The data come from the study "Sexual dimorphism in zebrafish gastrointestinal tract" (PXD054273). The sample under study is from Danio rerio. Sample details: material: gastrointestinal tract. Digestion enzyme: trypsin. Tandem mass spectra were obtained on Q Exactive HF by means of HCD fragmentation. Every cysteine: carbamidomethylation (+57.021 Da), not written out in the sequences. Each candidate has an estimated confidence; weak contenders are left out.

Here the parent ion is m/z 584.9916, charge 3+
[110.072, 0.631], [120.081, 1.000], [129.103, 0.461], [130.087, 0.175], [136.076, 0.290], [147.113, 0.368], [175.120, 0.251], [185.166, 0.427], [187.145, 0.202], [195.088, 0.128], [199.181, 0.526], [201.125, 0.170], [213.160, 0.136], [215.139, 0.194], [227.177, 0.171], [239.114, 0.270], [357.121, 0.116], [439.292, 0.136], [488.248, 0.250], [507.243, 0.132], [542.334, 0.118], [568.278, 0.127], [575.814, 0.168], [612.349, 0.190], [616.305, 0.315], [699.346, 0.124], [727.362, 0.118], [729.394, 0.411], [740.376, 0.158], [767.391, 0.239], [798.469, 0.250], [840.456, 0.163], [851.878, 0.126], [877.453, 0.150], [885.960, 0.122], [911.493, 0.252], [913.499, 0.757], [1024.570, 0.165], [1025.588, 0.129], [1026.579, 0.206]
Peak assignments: y1 +R at 175.120, y4 +SPE at 488.248, y5 +Q at 616.305, y6 +I at 729.394, y8 +AI at 913.499, b5 at 612.349, b7 +VE at 840.456, b8 +A at 911.493, b9 +I at 1024.570
Proposed peptides:
* IRDNIVEAIIQSPER (0.99)
Share of listed intensity explained: 27%
Bonds covered: 7 of 14
From protein: Importin-7 (ipo7, Q6NYN3)
Protein positions: 91-105
Organism: Danio rerio
Measured neutral mass: 1751.953 Da
Order taken from the database: I1-I5, V6-E7, S12-E14